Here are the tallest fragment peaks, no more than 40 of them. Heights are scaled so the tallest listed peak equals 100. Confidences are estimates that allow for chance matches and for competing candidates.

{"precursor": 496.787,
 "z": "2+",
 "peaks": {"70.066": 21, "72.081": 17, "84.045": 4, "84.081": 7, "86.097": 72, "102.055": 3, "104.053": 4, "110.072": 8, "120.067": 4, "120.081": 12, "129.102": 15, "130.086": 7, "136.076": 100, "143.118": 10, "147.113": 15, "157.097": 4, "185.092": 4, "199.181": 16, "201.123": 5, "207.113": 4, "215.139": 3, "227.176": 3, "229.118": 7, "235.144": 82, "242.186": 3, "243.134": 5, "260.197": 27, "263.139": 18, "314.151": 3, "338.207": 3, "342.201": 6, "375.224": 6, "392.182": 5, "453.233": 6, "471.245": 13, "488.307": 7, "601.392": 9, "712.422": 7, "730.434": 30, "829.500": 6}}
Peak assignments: 72.081 = immonium V, 84.045 = immonium E-H2O, 84.081 = immonium K-NH3, 86.097 = immonium L/I, 102.055 = a1+, 129.102 = y1-H2O+, 130.086 = y1-NH3+, 136.076 = immonium Y, 147.113 = y1+, 199.181 = internal LL-CO, 201.123 = internal LD-CO, 215.139 = a2+, 227.176 = internal LL, 229.118 = internal LD, 235.144 = internal VY-CO, 242.186 = y2-H2O+, 243.134 = b2+, 260.197 = y2+, 263.139 = internal VY, 338.207 = b3-H2O+, 342.201 = internal LLD, 453.233 = b4-H2O+, 471.245 = b4+
Assignment: ELLDVYLK
Posterior probability: 0.95
Mods: none
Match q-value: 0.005
Source protein: Stalled ribosome sensor GCN1-like N-terminal domain-containing protein (NEMVEDRAFT_v1g20230, A7SAH2)
Position in protein: 121-128
Neutral mass: 991.559 Da
Order taken from the database: E1-L2, L3-D4, V5-Y6

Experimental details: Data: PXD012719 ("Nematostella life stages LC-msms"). Source species: Nematostella vectensis. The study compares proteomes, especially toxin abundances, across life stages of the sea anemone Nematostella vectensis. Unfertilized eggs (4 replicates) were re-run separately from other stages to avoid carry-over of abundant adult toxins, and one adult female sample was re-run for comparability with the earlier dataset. Proteins were proteolysed with trypsin. Measurements were performed with Q Exactive as the instrument. Fragment m/z values are singly charged equivalents where a charge could be assigned, and as recorded otherwise.